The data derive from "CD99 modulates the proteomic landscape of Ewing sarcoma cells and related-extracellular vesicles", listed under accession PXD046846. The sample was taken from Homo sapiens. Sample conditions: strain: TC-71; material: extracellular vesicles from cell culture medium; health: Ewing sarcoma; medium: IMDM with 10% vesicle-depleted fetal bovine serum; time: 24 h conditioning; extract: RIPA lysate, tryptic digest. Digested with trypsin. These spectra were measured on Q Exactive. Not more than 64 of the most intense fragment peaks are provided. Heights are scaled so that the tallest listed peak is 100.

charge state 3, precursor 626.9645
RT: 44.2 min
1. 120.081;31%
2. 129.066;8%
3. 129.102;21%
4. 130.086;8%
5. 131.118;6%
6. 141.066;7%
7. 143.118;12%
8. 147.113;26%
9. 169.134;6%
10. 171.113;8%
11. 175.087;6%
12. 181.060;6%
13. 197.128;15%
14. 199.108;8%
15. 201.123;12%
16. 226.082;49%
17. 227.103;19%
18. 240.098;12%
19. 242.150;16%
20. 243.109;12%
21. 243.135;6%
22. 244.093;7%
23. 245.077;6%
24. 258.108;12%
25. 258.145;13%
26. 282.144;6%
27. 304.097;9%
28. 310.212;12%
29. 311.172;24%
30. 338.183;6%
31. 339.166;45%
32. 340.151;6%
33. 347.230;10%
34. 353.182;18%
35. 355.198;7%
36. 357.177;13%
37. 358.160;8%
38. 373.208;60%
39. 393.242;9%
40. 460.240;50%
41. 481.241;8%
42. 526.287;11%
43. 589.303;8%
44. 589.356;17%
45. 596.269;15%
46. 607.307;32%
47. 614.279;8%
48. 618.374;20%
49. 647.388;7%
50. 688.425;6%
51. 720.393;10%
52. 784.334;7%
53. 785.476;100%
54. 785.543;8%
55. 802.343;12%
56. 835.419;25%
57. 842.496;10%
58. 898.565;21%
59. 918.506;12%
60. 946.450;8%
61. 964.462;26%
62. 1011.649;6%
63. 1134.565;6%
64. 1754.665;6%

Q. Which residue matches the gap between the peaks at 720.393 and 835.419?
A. The gap is 115.026, which matches aspartate (D), residue mass 115.027.

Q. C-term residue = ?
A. Lysine, i.e. K.

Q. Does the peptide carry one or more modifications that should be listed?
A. The answer is no.

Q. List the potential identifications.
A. EQLQDMGLEDLFSPEK
Confidence: 99%

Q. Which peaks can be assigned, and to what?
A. y3 at 373.208, y4 at 460.240, y5 at 607.307, immonium F at 120.081, y8 at 964.462, y1 at 147.113, y7 at 835.419, y1-H2O at 129.102, b3-H2O at 353.182, b5-H2O at 596.269, y2-H2O at 258.145, int LQD at 357.177, b2 at 258.108, b7 at 802.343, b2-H2O at 240.098, y6 at 720.393, int DMG at 304.097, b5 at 614.279, int LED at 358.160, b4-H2O at 481.241, y5-H2O at 589.303, y1-NH3 at 130.086, y8-H2O at 946.450, b7-H2O at 784.334, y3-H2O at 355.198, y10 at 1134.565, int LED-H2O at 340.151

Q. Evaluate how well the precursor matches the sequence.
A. From the calculated m/z, 626.9645, an error of 0.0 ppm follows.

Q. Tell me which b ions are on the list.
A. b2, b5 and b7.